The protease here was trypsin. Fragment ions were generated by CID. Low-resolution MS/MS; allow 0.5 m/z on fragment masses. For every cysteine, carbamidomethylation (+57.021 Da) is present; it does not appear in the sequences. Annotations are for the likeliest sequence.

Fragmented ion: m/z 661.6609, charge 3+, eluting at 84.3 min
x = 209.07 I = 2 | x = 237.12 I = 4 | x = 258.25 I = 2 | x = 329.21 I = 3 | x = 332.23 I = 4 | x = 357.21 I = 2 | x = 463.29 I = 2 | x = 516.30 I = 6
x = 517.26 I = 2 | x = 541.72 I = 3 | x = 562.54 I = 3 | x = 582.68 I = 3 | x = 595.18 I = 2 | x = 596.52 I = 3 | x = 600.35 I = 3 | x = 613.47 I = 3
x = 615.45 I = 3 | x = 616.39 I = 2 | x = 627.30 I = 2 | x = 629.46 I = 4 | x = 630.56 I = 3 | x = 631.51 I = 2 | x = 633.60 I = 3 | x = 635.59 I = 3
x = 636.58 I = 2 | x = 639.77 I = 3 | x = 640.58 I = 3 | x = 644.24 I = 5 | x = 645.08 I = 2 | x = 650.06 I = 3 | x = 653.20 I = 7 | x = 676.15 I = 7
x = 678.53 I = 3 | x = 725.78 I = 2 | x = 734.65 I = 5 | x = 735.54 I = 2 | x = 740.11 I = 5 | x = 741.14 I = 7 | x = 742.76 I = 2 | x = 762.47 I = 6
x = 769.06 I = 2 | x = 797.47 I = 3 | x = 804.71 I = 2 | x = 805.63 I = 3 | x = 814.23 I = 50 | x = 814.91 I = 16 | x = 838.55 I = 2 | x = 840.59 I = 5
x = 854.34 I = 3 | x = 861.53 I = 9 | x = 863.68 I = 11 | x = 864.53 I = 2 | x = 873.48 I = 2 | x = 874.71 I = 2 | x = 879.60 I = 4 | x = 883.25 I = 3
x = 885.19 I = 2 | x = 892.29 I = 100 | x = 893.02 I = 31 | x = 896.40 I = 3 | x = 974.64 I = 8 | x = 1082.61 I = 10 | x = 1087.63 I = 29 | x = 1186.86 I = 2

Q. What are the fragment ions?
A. y5 516.30, y6 +I 629.46, y8 +DE 873.48, y12^2+ 676.15, y14^2+ +FE 814.23, y15^2+ +V 863.68, y16^2+ +G 892.29, b3 +SLG 258.25, b4 +V 357.21, b11^2+ 613.47, b13^2+ +EI 734.65, b6-H2O 615.45, b16-H2O^2+ 861.53, a10 1082.61, y5 isotope 517.26

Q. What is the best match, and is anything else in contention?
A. SLGVFEGEYKDEISANPK (very strong)

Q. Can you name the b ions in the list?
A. b3, b4, b11 and b13.

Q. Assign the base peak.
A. The identity of the m/z 892.29 peak is y16^2+: the last 16 residues (GVFEGEYKDEISANPK), charge 2+.